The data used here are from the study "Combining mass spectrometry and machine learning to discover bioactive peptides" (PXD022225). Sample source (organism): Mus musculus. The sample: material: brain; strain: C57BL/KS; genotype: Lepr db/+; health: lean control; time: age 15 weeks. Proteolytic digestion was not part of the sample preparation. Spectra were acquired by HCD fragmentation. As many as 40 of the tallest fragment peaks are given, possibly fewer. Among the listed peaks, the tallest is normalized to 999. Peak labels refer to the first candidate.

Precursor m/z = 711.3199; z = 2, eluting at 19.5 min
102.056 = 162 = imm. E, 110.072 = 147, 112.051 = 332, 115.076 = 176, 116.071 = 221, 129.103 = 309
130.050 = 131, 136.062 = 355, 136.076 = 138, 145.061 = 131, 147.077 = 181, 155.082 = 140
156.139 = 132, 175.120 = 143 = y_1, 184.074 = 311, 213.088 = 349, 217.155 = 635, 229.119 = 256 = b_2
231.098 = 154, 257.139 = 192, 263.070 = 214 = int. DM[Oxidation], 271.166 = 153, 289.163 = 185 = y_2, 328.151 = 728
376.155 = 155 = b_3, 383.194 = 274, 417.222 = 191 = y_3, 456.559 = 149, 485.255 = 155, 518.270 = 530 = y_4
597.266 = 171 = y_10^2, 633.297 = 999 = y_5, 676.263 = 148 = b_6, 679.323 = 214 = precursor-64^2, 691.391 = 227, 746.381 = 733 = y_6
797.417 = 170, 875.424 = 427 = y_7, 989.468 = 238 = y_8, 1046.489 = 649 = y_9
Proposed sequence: LDM[Oxidation]GNEIDTQNR (0.90)
Molecular formula: C55H92N18O24S | Monoisotopic mass: 1420.6253 Da | Precursor error: -0.0 ppm | Share of listed intensity explained: 48% | Cleavages seen: 10 of 11 | Protein match: Synaptosomal-associated protein 25 (Snap25, P60879) | Protein positions: 165-176